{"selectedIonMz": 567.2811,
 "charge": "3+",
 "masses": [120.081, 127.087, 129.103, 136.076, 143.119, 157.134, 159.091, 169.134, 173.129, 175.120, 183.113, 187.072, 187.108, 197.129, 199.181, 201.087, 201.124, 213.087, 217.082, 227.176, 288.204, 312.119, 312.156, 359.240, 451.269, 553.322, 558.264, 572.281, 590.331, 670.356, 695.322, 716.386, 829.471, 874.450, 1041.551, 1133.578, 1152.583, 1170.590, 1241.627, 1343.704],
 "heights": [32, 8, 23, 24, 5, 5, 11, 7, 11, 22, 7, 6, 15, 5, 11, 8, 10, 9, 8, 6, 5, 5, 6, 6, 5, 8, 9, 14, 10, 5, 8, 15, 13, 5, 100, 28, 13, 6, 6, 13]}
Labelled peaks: 175.120 (y1) | 288.204 (y2) | 359.240 (y3) | 553.322 (y4) | 716.386 (y5) | 829.471 (y6) | 1041.551 (y8) | 1170.590 (y9) | 1241.627 (y10) | 201.124 (b2) | 1152.583 (y9-H2O) | 183.113 (b2-H2O) | 312.156 (b3-H2O) | 173.129 (a2) | 201.087 (int(EA)) | 213.087 (int(PD)) | 217.082 (int(SE)) | 136.076 (imm Y)
Best match: LSEEAEPDIYH[Carbamidomethyl]AIR (prob. 90%)
Monoisotopic mass: 1698.8213 Da
Precursor mass error: +0.1 ppm
Cleavages seen: 10 of 13
Source protein: Phosphoenolpyruvate carboxykinase (ATP) (pckA, A0A7H8UF46)
Taxon: Enterobacter cloacae
Order not fixed by the main ion series: L1-S2, P7-D8

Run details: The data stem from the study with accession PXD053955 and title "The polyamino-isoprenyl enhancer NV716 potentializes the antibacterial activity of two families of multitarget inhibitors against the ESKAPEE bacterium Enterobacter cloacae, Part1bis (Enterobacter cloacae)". In terms of species, the sample is from Enterobacter cloacae. Sample conditions: strain: ATCC 23355; material: cell lysate; extract: streptavidin enrichment of click-labelled proteins. Enzymatic digestion was performed using trypsin. The spectra were recorded on Q Exactive Plus. Multiply charged fragments may be listed at their singly charged m/z, since the data were charge-deconvoluted.